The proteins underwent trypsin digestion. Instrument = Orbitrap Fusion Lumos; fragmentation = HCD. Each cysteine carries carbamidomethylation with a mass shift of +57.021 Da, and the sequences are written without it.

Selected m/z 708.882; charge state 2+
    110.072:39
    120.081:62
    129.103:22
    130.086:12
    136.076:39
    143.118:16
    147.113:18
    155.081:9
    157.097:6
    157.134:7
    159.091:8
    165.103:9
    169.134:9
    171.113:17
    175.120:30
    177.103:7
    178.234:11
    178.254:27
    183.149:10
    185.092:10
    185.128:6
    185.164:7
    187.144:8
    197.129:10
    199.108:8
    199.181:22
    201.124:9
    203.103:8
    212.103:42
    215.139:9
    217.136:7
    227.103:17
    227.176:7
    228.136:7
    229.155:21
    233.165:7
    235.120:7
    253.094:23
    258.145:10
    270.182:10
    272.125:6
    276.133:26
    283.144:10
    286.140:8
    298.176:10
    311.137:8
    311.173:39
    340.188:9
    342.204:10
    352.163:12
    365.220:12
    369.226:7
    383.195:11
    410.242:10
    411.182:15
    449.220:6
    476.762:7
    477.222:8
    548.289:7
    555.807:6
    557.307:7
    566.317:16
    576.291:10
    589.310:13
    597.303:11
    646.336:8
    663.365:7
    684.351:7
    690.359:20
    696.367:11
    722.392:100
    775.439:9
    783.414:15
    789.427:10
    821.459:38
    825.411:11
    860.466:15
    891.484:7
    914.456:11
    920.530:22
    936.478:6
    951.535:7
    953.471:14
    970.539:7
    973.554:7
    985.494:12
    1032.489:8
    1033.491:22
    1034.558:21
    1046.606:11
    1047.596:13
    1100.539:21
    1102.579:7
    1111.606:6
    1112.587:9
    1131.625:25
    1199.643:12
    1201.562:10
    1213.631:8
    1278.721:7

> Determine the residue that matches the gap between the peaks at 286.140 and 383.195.
The gap amounts to 97.055; the matching residue is proline (P) at residue mass 97.053.

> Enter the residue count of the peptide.
Residue count: 13.

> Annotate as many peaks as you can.
y1 +K: 147.11
y6: 722.39
y7 +V: 821.46
y8 +V: 920.53
y10 +PN: 1131.63
y10++: 566.32
b3 +DGL: 286.14
b4 +P: 383.20
y1-H2O: 129.10
y1-NH3: 130.09
y2-NH3: 229.16
y10-H2O++: 557.31
a3: 258.15
int(PNV): 311.17
int(PNVV): 410.24
immonium F: 120.08

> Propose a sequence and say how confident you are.
DGLPNVVPMTFVK
Certainty: near certain, 99%
Not ruled out: none in contention